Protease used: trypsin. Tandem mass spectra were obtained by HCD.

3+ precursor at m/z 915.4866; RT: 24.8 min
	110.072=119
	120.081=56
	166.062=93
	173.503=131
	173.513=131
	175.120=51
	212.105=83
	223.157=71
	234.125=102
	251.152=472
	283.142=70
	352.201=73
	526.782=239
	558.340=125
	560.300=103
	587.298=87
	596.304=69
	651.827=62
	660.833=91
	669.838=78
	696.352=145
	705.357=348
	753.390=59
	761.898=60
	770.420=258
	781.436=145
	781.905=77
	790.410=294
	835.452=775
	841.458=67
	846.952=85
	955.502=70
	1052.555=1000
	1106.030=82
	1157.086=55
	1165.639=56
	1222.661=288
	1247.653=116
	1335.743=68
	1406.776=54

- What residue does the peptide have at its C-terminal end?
  R, arginine.

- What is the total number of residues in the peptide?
  Number of residues: 26.

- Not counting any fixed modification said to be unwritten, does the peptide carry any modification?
  No, nothing to report.

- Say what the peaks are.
  175.120	y1+ +R
558.340	y5+
770.420	y7+ +PD
841.458	y8+ +A
955.502	y9+ +N
1052.555	y10+ +P
526.782	y10++
1165.639	y11+ +L
1222.661	y12+ +G
1335.743	y13+ +I
1406.776	y14+ +A
1247.653	y24++
251.152	b2+ +LH
352.201	b3+ +T
596.304	b11++
669.838	b12++ +F
705.357	b13++ +A
761.898	b14++ +I
790.410	b15++ +G
846.952	b16++ +L
753.390	y7-NH3+
587.298	b11-H2O++
660.833	b12-H2O++
696.352	b13-H2O++
223.157	a2+
212.105	internal PN
283.142	internal PNA
110.072	immonium H
120.081	immonium F

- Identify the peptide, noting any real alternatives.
  LHTAGWTSLHSFAIGLPNAPDLQAAR
Assignment confidence: very high, 99%
Not ruled out: -

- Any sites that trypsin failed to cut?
  None were missed.

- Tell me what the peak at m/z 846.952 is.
  At m/z 846.952 the ion is b16++, which denotes the first 16 residues (LHTAGWTSLHSFAIGL), charge 2+.

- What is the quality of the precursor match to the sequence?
  Against the calculated m/z of 915.4804, the error is +6.8 ppm.

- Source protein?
  Asparagine synthetase [glutamine-hydrolyzing] 1 (ASN1, P49089), residues 279 to 304.